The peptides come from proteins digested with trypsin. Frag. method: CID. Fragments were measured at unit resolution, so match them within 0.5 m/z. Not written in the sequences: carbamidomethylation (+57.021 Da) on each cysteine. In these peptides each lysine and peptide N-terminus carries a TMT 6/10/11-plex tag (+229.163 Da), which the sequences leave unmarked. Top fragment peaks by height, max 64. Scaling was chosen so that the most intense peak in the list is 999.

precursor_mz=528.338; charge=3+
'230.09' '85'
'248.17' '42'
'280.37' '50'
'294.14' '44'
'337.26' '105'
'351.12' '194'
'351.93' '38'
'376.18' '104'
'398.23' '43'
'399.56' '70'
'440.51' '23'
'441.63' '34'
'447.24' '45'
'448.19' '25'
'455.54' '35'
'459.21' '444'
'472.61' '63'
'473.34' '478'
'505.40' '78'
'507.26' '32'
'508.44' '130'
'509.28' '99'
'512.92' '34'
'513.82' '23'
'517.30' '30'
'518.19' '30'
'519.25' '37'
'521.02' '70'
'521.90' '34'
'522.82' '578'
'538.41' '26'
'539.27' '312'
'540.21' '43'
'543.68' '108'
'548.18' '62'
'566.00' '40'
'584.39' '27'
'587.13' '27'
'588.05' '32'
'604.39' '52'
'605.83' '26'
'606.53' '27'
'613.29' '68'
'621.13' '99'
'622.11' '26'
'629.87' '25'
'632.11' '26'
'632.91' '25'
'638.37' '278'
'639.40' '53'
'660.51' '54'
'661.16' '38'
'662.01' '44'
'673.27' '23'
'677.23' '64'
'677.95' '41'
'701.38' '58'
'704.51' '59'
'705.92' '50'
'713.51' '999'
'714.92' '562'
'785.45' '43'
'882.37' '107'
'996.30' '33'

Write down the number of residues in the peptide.
A total of 7 residues.

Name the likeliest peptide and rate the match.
{"KNPFVYK": "99%"}

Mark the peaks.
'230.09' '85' [n/a]
'248.17' '42' [n/a]
'280.37' '50' [n/a]
'294.14' '44' [n/a]
'337.26' '105' [n/a]
'351.12' '194' [b2++]
'351.93' '38' [n/a]
'376.18' '104' [y1+]
'398.23' '43' [n/a]
'399.56' '70' [n/a]
'440.51' '23' [n/a]
'441.63' '34' [n/a]
'447.24' '45' [n/a]
'448.19' '25' [n/a]
'455.54' '35' [n/a]
'459.21' '444' [n/a]
'472.61' '63' [n/a]
'473.34' '478' [b4++]
'505.40' '78' [n/a]
'507.26' '32' [n/a]
'508.44' '130' [n/a]
'509.28' '99' [n/a]
'512.92' '34' [n/a]
'513.82' '23' [n/a]
'517.30' '30' [n/a]
'518.19' '30' [n/a]
'519.25' '37' [n/a]
'521.02' '70' [n/a]
'521.90' '34' [n/a]
'522.82' '578' [b5++]
'538.41' '26' [n/a]
'539.27' '312' [y2+]
'540.21' '43' [y2+ isotope]
'543.68' '108' [n/a]
'548.18' '62' [n/a]
'566.00' '40' [n/a]
'584.39' '27' [n/a]
'587.13' '27' [n/a]
'588.05' '32' [n/a]
'604.39' '52' [b6++]
'605.83' '26' [n/a]
'606.53' '27' [n/a]
'613.29' '68' [n/a]
'621.13' '99' [n/a]
'622.11' '26' [n/a]
'629.87' '25' [n/a]
'632.11' '26' [n/a]
'632.91' '25' [n/a]
'638.37' '278' [y3+]
'639.40' '53' [y3+ isotope]
'660.51' '54' [n/a]
'661.16' '38' [n/a]
'662.01' '44' [n/a]
'673.27' '23' [n/a]
'677.23' '64' [n/a]
'677.95' '41' [n/a]
'701.38' '58' [b2+]
'704.51' '59' [n/a]
'705.92' '50' [n/a]
'713.51' '999' [n/a]
'714.92' '562' [n/a]
'785.45' '43' [y4+]
'882.37' '107' [y5+]
'996.30' '33' [n/a]

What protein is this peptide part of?
Guanylate cyclase soluble subunit beta-1 (GUCY1B1, Q02153, Homo sapiens), residues 465 to 471; number of other genes with the same peptide: 1.

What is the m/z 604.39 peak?
m/z 604.39 is labelled b6++, which refers to the first 6 residues (KNPFVY), charge 2+.

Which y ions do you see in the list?
y1, y2, y3, y4 and y5.